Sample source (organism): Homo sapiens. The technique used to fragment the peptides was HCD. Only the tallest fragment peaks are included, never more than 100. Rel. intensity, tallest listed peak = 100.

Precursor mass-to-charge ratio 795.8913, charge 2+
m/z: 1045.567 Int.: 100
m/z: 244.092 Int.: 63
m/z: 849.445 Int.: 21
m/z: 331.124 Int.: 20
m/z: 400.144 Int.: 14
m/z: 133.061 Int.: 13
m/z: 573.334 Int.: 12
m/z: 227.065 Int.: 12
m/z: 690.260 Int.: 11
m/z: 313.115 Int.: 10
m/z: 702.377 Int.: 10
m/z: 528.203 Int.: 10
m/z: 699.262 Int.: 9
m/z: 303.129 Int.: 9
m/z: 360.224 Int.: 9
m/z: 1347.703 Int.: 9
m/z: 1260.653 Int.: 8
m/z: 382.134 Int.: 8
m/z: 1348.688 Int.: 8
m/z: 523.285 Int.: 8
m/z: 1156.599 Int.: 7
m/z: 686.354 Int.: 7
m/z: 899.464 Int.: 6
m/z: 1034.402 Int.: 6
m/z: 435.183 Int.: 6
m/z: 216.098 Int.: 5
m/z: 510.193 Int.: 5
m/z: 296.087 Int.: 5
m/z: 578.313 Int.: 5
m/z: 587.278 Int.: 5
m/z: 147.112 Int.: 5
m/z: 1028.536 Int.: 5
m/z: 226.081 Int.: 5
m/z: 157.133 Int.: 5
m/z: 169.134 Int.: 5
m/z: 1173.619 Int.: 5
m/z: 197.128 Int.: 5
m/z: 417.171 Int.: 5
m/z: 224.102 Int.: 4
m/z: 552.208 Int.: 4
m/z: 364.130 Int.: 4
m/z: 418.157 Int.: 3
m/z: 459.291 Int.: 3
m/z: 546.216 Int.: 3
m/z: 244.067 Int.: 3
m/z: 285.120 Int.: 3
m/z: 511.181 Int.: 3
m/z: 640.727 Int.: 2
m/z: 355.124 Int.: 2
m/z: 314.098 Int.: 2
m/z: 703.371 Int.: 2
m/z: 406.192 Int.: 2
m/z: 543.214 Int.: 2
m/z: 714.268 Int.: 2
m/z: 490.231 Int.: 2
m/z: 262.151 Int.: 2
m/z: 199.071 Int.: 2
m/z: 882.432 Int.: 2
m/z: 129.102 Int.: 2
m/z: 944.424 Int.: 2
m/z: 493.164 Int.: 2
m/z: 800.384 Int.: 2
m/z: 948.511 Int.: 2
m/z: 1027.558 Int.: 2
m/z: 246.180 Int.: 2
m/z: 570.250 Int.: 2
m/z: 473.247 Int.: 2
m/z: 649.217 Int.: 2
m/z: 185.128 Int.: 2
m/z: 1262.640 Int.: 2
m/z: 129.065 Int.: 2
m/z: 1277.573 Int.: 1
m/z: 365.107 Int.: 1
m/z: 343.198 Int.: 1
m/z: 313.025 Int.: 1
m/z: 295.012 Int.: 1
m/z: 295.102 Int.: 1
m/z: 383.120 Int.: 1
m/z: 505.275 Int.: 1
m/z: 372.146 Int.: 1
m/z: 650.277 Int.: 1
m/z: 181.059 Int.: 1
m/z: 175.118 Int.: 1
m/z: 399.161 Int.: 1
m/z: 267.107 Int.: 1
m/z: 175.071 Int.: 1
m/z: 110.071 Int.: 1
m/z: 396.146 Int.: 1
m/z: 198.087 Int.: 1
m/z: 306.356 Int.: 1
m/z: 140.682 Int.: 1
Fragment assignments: 147.112 is y1 | 246.180 is y2 | 360.224 is y3 | 459.291 is y4 | 573.334 is y5 | 702.377 is y6 | 849.445 is y7 | 948.511 is y8 | 1045.567 is y9 | 523.285 is y9++ | 1173.619 is y10 | 1260.653 is y11 | 244.092 is b2 | 331.124 is b3 | 418.157 is b4 | 546.216 is b5 | 129.102 is y1-H2O | 343.198 is y3-NH3 | 1027.558 is y9-H2O | 1028.536 is y9-NH3 | 1156.599 is y10-NH3 | 578.313 is y10-H2O++ | 226.081 is b2-H2O | 227.065 is b2-NH3 | 313.115 is b3-H2O | 314.098 is b3-NH3 | 400.144 is b4-H2O | 528.203 is b5-H2O | 216.098 is a2 | 303.129 is a3 | 169.134 is PV-CO internal | 175.071 is SS internal | 197.128 is PV internal | 490.231 is VFEN internal | 587.278 is PVFEN internal | 686.354 is PVFENV internal
First choice: DQSSQPVFENVNVK (firm, 99%)
Elemental formula: C68H107N19O25 | Monoisotopic mass: 1589.7686 Da | Precursor mass error: -0.3 ppm | Share of listed intensity explained: 69% | Backbone bonds with an ion: 12 of 13 | Source protein: BRCA1-A complex subunit RAP80 (UIMC1, Q96RL1) | Location: 202-215 | Protein's organism: Homo sapiens